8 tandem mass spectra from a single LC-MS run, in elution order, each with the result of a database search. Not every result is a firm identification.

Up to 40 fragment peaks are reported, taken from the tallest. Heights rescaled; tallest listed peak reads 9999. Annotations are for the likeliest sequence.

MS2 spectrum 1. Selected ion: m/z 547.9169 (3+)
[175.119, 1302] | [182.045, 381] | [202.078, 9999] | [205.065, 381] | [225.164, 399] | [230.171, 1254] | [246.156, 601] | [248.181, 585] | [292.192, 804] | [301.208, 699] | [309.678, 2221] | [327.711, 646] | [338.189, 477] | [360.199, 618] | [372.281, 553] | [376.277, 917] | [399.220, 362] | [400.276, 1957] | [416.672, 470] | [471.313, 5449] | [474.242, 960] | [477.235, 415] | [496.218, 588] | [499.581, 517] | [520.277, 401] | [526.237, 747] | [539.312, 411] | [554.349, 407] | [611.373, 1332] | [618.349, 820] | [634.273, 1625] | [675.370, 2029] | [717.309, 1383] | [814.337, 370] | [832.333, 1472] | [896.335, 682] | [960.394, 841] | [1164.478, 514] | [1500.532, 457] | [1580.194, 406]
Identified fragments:
  175.119 y1 +R
  246.156 y2 +A
  360.199 y3 +N
  474.242 y4 +N
  634.273 y5 +C(cam)
  896.335 y7 +DM(ox)
  301.208 b1 +(tmt)-A
  400.276 b2 +V
  471.313 b3 +A
  618.349 b4 +M(ox)
  675.370 b5 +G
  717.309 y6-CH4SO
  832.333 y7-CH4SO
  960.394 y9-CH4SO
  554.349 b4-CH4SO
  611.373 b5-CH4SO
  372.281 a2
  230.171 intact tag
Call: (tmt)-AVAM(ox)GADM(ox)C(cam)NNAR
Match probability: 99%
Formula: C60[13C]4H109N20[15N]O23S3 | Calculated mass: 1640.7272 Da | Matched intensity: 52% | Cleavages seen: 11 of 12

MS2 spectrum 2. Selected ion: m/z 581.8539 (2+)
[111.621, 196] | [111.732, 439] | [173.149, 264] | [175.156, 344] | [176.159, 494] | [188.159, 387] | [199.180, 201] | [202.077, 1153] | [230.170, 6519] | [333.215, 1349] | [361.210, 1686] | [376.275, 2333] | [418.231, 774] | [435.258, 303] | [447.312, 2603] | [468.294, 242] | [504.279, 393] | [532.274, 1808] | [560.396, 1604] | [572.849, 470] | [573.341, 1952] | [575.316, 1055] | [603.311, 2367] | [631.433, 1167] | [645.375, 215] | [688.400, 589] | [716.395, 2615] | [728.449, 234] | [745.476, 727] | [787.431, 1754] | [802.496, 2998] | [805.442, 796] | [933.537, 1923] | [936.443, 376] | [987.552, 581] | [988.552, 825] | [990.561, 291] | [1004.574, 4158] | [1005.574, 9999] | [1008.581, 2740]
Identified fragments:
  376.275 y1 +K(tmt)
  447.312 y2 +A
  560.396 y3 +L
  631.433 y4 +A
  745.476 y5 +N
  802.496 y6 +G
  361.210 b1 +(tmt)-M
  418.231 b2 +G
  532.274 b3 +N
  603.311 b4 +A
  716.395 b5 +L
  787.431 b6 +A
  728.449 y5-NH3
  333.215 a1
  504.279 a3
  575.316 a4
  688.400 a5
  572.849 parent-H2O^2+
  573.341 parent-NH3^2+
  230.170 intact tag
Call: (tmt)-MGNALAK(tmt)
Match probability: 99%
Formula: C45[13C]8H93N11[15N]2O13S | Calculated mass: 1161.6946 Da | Matched intensity: 57% | Cleavages seen: 6 of 6

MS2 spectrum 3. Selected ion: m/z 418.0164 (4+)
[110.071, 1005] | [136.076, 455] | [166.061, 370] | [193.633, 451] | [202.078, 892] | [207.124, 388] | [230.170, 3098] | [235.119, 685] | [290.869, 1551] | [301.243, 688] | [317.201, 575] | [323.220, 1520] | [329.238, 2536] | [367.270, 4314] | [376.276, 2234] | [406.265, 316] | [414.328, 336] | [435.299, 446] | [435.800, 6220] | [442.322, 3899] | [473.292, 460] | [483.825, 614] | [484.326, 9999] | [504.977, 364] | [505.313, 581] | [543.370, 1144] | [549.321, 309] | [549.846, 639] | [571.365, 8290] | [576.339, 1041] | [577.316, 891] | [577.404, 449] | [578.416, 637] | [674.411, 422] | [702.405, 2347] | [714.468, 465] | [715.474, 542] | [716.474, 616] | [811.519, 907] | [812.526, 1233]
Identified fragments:
  376.276 y1 +K(tmt)
  367.270 y2^2+ +K(tmt)
  435.800 y3^2+ +H
  290.869 y3^3+
  484.326 y4^2+ +P
  323.220 y4^3+
  549.846 y5^2+ +M
  329.238 b1 +(tmt)-V
  442.322 b2 +I
  571.365 b3 +E
  702.405 b4 +M
  301.243 a1
  414.328 a2
  543.370 a3
  674.411 a4
  207.124 int PH-CO
  235.119 int PH
  110.071 immonium H
  230.170 intact tag
Call: (tmt)-VIEMPHK(tmt)K(tmt)
Match probability: 99%
Formula: C68[13C]12H136N15[15N]3O17S | Calculated mass: 1668.0365 Da | Matched intensity: 80% | Cleavages seen: 7 of 7

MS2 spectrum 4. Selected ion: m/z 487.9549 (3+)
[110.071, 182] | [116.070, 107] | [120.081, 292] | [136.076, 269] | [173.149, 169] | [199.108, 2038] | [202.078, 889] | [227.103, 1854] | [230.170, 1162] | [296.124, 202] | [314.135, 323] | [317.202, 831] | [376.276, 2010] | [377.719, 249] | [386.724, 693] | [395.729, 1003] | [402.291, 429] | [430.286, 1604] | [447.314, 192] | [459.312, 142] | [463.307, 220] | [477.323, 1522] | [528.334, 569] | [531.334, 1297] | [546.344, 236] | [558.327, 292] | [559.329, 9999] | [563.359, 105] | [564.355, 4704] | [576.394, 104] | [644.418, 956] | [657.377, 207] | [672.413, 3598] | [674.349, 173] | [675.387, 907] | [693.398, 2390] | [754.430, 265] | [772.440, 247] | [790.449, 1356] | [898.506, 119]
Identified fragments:
  376.276 y1 +K(tmt)
  477.323 y2 +T
  564.355 y3 +S
  693.398 y4 +E
  790.449 y5 +P
  395.729 y5^2+
  317.202 b1 +(tmt)-S
  430.286 b2 +I
  559.329 b3 +E
  672.413 b4 +I
  898.506 b6 +PE
  459.312 y2-H2O
  546.344 y3-H2O
  675.387 y4-H2O
  772.440 y5-H2O
  386.724 y5-H2O^2+
  402.291 a2
  531.334 a3
  644.418 a4
  199.108 int PE-CO
  227.103 int PE
  296.124 int PES-H2O
  314.135 int PES
  230.170 intact tag
Call: (tmt)-SIEIPESTK(tmt)
Match probability: 99%
Formula: C59[13C]8H114N12[15N]2O21 | Calculated mass: 1460.8492 Da | Matched intensity: 90% | Cleavages seen: 8 of 8

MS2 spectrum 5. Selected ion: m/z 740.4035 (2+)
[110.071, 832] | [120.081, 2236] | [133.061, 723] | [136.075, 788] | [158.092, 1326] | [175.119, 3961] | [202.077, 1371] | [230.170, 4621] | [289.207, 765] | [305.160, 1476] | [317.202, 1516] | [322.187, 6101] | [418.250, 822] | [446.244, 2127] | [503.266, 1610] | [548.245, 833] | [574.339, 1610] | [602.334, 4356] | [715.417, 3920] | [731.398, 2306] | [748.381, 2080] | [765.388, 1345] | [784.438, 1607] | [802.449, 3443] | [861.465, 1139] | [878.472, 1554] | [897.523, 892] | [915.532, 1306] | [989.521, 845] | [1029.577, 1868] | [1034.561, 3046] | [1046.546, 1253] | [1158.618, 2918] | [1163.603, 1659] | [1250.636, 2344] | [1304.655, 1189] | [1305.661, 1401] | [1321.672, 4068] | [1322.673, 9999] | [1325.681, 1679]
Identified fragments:
  175.119 y1 +R
  322.187 y2 +F
  765.388 y6
  878.472 y7 +I
  1034.561 y9 +GV
  1163.603 y10 +E
  317.202 b1 +(tmt)-S
  446.244 b2 +E
  503.266 b3 +G
  602.334 b4 +V
  715.417 b5 +I
  802.449 b6 +S
  915.532 b7 +L
  1029.577 b8 +N
  1158.618 b9 +E
  158.092 y1-NH3
  305.160 y2-NH3
  548.245 y4-NH3
  784.438 b6-H2O
  897.523 b7-H2O
  289.207 a1
  418.250 a2
  574.339 a4
  731.398 parent-H2O^2+
  120.081 immonium F
  230.170 intact tag
Call: (tmt)-SEGVISLNEFR
Match probability: 99%
Formula: C62[13C]4H107N16[15N]O21 | Calculated mass: 1478.7932 Da | Matched intensity: 67% | Cleavages seen: 10 of 10

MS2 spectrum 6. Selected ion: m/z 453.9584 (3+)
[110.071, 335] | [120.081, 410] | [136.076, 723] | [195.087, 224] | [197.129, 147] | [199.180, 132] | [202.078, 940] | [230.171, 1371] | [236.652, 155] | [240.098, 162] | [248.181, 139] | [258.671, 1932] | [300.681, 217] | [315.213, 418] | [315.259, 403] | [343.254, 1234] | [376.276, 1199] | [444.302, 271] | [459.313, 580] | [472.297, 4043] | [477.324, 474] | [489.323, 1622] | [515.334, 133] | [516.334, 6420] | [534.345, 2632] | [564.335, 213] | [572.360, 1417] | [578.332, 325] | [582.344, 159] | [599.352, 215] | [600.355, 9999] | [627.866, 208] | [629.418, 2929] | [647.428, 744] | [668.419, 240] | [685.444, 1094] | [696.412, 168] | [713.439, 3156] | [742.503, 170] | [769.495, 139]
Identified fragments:
  376.276 y1 +K(tmt)
  477.324 y2 +T
  534.345 y3 +G
  647.428 y4 +L
  343.254 b1 +(tmt)-I
  472.297 b2 +E
  600.355 b3 +Q
  713.439 b4 +I
  459.313 y2-H2O
  516.334 y3-H2O
  258.671 y3-H2O^2+
  629.418 y4-H2O
  315.213 y4-H2O^2+
  742.503 y5-H2O
  582.344 b3-H2O
  696.412 b4-NH3
  315.259 a1
  444.302 a2
  572.360 a3
  685.444 a4
  230.171 intact tag
Call: (tmt)-IEQILGTK(tmt)
Match probability: 99%
Formula: C56[13C]8H112N12[15N]2O17 | Calculated mass: 1358.8539 Da | Matched intensity: 86% | Cleavages seen: 7 of 7

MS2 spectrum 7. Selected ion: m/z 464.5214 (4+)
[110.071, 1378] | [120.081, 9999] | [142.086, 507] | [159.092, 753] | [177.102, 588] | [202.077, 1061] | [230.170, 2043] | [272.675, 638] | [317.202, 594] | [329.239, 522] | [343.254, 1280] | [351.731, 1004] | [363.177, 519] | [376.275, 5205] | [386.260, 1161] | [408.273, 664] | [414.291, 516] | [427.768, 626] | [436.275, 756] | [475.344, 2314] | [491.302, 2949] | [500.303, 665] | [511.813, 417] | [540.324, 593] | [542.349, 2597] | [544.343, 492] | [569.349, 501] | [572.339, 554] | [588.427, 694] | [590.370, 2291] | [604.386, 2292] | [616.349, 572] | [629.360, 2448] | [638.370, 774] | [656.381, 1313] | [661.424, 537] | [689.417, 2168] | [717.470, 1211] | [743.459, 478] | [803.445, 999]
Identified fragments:
  376.275 y1 +K(tmt)
  491.302 y2 +D
  604.386 y3 +L
  717.470 y4 +I
  427.768 y5^2+ +H
  511.813 y7^2+ +PA
  540.324 y8^2+ +G
  329.239 b1 +(tmt)-V
  386.260 b2 +G
  572.339 b3 +W
  629.360 b4 +G
  544.343 a3
  363.177 int GPAH
  110.071 immonium H
  120.081 immonium F
  159.092 immonium W
  230.170 intact tag
Call: (tmt)-VGWGFGPAHILDK(tmt)
Match probability: 65%
Alternatives: (tmt)-VGWGFGPAHIIDK(tmt) (35%)

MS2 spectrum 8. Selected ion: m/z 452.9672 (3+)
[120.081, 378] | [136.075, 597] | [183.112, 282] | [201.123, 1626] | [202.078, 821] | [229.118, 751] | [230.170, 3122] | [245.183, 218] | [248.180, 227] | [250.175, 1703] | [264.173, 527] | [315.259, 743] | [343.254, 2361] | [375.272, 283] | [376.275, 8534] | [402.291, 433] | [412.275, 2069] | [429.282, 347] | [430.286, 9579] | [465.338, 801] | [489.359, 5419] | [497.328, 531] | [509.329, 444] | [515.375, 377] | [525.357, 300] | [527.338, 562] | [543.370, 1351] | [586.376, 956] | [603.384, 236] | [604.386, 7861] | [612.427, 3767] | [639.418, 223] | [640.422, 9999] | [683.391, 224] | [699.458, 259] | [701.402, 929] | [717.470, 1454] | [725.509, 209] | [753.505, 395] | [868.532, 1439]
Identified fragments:
  376.275 y1 +K(tmt)
  489.359 y2 +L
  245.183 y2^2+
  604.386 y3 +D
  717.470 y4 +I
  343.254 b1 +(tmt)-L
  430.286 b2 +S
  527.338 b3 +P
  640.422 b4 +L
  753.505 b5 +I
  868.532 b6 +D
  586.376 y3-H2O
  699.458 y4-H2O
  412.275 b2-H2O
  509.329 b3-H2O
  315.259 a1
  402.291 a2
  612.427 a4
  725.509 a5
  201.123 int ID-CO
  229.118 int ID
  230.170 intact tag
Call: (tmt)-LSPLIDLK(tmt)
Match probability: 99%
Formula: C58[13C]8H115N11[15N]2O16 | Calculated mass: 1355.8794 Da | Matched intensity: 86% | Cleavages seen: 7 of 7

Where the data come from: Taxon: Chryseobacterium sp. P567. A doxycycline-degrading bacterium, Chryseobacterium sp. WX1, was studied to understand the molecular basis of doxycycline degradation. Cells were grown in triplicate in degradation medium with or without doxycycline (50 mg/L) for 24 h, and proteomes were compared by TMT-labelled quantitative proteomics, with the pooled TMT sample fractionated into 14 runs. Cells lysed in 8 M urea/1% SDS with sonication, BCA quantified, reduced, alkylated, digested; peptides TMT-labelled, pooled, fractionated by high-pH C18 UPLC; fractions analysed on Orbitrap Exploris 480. Digestion enzyme: trypsin. Fragmentation by HCD; spectra measured on Orbitrap Exploris 480.